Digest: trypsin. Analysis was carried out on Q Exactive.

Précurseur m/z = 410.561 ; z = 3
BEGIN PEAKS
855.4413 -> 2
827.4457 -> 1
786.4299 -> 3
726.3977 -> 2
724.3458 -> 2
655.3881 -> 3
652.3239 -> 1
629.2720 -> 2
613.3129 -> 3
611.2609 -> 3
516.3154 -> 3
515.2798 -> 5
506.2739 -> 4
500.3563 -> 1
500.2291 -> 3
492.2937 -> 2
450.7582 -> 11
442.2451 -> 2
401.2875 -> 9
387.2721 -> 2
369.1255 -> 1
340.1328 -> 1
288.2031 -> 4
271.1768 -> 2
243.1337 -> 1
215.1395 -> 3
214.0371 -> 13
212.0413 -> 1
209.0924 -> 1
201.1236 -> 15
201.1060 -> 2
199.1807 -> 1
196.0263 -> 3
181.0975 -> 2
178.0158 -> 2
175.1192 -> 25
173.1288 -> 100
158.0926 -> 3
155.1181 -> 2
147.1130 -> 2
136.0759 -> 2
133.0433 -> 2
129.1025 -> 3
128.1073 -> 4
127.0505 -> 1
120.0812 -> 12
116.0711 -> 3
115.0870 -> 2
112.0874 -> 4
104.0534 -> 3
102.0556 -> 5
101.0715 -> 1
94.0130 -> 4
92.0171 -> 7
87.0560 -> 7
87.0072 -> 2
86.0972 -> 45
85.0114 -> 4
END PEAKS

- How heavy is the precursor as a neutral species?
  Using (m/z − 1.00728) × 3, the mass is 1228.661 Da.

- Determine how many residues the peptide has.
  10 amino acid residues.

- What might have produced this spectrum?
  #1 SLEPMRDLIR (99%)

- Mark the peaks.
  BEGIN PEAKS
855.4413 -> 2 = none
827.4457 -> 1 = none
786.4299 -> 3 = y6-NH3
726.3977 -> 2 = internal PMRDLI
724.3458 -> 2 = none
655.3881 -> 3 = y5-NH3
652.3239 -> 1 = none
629.2720 -> 2 = none
613.3129 -> 3 = internal PMRDL
611.2609 -> 3 = none
516.3154 -> 3 = y4
515.2798 -> 5 = y8 2+
506.2739 -> 4 = y8-H2O 2+
500.3563 -> 1 = none
500.2291 -> 3 = internal PMRD
492.2937 -> 2 = none
450.7582 -> 11 = y7 2+
442.2451 -> 2 = y7-NH3 2+
401.2875 -> 9 = y3
387.2721 -> 2 = none
369.1255 -> 1 = none
340.1328 -> 1 = none
288.2031 -> 4 = y2
271.1768 -> 2 = y2-NH3
243.1337 -> 1 = internal LE
215.1395 -> 3 = internal LE-CO
214.0371 -> 13 = none
212.0413 -> 1 = none
209.0924 -> 1 = none
201.1236 -> 15 = b2
201.1060 -> 2 = none
199.1807 -> 1 = none
196.0263 -> 3 = none
181.0975 -> 2 = none
178.0158 -> 2 = none
175.1192 -> 25 = y1
173.1288 -> 100 = a2
158.0926 -> 3 = y1-NH3
155.1181 -> 2 = none
147.1130 -> 2 = none
136.0759 -> 2 = none
133.0433 -> 2 = none
129.1025 -> 3 = none
128.1073 -> 4 = none
127.0505 -> 1 = none
120.0812 -> 12 = none
116.0711 -> 3 = none
115.0870 -> 2 = none
112.0874 -> 4 = immonium R-NH3
104.0534 -> 3 = immonium M
102.0556 -> 5 = immonium E
101.0715 -> 1 = none
94.0130 -> 4 = none
92.0171 -> 7 = none
87.0560 -> 7 = none
87.0072 -> 2 = none
86.0972 -> 45 = immonium L/I
85.0114 -> 4 = none
END PEAKS